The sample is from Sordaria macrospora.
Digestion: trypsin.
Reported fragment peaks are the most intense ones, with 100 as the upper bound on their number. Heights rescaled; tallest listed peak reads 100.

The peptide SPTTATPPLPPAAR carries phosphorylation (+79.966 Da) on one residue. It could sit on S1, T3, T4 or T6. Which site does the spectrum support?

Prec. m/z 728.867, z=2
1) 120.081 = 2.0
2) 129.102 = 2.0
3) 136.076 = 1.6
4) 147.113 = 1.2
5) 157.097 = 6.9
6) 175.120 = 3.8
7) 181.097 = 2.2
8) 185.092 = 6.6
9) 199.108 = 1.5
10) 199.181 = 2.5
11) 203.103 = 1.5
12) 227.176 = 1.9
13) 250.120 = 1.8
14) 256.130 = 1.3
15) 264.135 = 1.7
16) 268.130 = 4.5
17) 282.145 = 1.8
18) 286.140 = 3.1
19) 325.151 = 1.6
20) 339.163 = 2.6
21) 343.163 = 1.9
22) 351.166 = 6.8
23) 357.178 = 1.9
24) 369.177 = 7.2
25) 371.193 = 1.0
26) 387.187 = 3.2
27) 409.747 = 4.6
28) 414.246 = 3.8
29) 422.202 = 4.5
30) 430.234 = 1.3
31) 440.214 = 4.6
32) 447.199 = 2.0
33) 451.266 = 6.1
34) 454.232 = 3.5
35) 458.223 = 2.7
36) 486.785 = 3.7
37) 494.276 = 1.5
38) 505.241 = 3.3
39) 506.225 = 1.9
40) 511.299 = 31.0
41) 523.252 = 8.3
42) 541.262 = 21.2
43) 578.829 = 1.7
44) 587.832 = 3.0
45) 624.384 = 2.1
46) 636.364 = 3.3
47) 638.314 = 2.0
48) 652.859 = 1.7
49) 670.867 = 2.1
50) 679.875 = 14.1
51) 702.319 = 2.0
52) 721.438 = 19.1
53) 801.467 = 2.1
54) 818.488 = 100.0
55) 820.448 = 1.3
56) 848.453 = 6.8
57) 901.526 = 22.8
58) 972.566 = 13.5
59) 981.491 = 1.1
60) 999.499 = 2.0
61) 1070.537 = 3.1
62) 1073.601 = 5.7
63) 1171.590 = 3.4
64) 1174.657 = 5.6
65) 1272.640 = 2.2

Site: T6. Peptide: SPTTAT[+79.9663]PPLPPAAR. The observation of b4+ at 387.187, b5+ at 458.223 and y10+ at 1070.537 is consistent with T6 and inconsistent with T4. Ion evidence (b3+ at 286.140, b4+ at 387.187 and y11+ at 1171.590) fits T6, not T3. There is a fit between b2+ at 185.092, b4+ at 387.187 and y11+ at 1171.590 and T6, and none between b2+ at 185.092, b4+ at 387.187 and y11+ at 1171.590 and S1.

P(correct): 99%
Peak labels: 175.12 y1+; 414.25 y4+; 511.30 y5+; 624.38 y6+; 721.44 y7+; 818.49 y8+; 409.75 y8++; 999.50 y9+; 1070.54 y10+; 1171.59 y11+; 1272.64 y12+; 185.09 b2+; 286.14 b3+; 387.19 b4+; 458.22 b5+; 494.28 y5-NH3+; 801.47 y8-NH3+; 901.53 y9-H3PO4+; 981.49 y9-H2O+; 451.27 y9-H3PO4++; 972.57 y10-H3PO4+; 486.79 y10-H3PO4++; 1073.60 y11-H3PO4+; 1174.66 y12-H3PO4+; 587.83 y12-H3PO4++; 636.36 y13-H3PO4++; 268.13 b3-H2O+; 369.18 b4-H2O+; 440.21 b5-H2O+; 541.26 b6-H3PO4+; 638.31 b7-H3PO4+; 848.45 b9-H3PO4+; 157.10 a2+; 679.88 precursor-H3PO4++; 181.10 internal-PT-H2O; 199.11 internal-PT; 203.10 internal-TT; 371.19 internal-PTTA